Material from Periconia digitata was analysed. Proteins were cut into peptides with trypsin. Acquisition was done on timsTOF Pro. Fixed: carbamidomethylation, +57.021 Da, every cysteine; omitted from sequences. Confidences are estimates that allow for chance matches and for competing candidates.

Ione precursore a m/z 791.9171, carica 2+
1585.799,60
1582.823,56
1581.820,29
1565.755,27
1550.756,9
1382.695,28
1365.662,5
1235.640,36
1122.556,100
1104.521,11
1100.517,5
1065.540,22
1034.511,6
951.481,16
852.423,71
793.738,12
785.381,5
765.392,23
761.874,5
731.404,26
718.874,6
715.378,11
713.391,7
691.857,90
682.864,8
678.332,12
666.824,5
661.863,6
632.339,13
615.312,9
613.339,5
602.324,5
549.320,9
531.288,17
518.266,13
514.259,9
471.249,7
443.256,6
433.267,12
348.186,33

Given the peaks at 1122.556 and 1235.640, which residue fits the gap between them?
Measured gap 113.084 versus residue mass 113.084: a match to leucine or isoleucine (L/I).

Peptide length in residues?
It contains 15 residues.

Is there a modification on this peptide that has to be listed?
No, none.

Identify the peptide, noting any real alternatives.
TVFLGNVSSETITSK
Assignment confidence: firm, 99%

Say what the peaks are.
b3 348.19, b4-H2O 443.26, y5 549.32, b6-NH3 615.31, b6 632.34, y13++ 691.86, b7-H2O 713.39, b7 731.40, y7 765.39, y8 852.42, y9 951.48, b10 1034.51, y10 1065.54, y11 1122.56, y12 1235.64, y13-NH3 1365.66, y13 1382.70, p 1582.82

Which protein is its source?
Nucleolar protein 12 (PDIGIT_LOCUS4649, A0A9W4U941), residues 214 to 228.